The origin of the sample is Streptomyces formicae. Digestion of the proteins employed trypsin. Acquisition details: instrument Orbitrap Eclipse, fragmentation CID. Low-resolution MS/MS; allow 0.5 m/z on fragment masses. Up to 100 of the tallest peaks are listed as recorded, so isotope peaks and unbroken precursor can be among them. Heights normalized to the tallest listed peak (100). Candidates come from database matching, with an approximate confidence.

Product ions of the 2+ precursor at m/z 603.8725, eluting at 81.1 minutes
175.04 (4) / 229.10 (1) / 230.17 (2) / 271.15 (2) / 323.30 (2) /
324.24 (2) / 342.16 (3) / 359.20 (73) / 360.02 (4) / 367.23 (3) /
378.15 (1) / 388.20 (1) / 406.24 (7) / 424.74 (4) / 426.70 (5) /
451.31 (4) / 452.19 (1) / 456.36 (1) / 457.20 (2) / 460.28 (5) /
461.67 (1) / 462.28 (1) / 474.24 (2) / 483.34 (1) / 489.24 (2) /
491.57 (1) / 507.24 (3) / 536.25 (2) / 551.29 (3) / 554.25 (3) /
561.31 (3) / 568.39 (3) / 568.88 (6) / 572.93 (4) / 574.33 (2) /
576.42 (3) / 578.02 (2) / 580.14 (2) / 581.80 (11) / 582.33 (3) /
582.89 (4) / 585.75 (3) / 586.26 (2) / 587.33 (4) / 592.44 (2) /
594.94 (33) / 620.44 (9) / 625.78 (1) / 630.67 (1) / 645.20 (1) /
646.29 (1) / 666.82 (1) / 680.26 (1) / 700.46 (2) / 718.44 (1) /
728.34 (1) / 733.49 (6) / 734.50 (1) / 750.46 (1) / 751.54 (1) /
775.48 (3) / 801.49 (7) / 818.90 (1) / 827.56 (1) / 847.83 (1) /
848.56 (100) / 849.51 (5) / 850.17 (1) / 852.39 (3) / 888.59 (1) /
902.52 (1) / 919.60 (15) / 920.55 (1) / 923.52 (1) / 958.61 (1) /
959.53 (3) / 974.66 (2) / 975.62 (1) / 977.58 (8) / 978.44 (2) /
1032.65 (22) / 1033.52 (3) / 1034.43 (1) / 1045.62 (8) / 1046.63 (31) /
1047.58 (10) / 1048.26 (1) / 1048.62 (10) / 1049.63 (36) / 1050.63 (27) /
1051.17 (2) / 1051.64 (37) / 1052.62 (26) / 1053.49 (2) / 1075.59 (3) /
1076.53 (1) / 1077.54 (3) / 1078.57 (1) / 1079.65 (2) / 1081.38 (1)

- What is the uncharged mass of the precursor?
  1205.730 Da, obtained as 2 × (m/z − 1.00728).

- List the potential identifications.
  1) (tmtpro)-TTLLDALR, 0.99

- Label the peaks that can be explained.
  175.04: y1; 271.15: y2-17; 359.20: y3; 360.02: y3+i; 406.24: b1; 457.20: y4-17; 474.24: y4; 489.24: b2-18; 507.24: b2; 587.33: y5; 592.44: a3; 594.94: precursor-18^2; 620.44: b3; 700.46: y6; 733.49: b4; 734.50: b4+i; 801.49: y7; 848.56: b5; 849.51: b5+i; 919.60: b6; 920.55: b6+i; 1032.65: b7; 1033.52: b7+i

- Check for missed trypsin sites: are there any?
  None.

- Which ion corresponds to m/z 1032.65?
  m/z 1032.65 is assigned as b7, that is, the first 7 residues (TTLLDAL), charge 1+.

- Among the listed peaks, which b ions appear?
  b1, b2, b3, b4, b5, b6 and b7.

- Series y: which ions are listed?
  y1, y3, y4, y5, y6 and y7.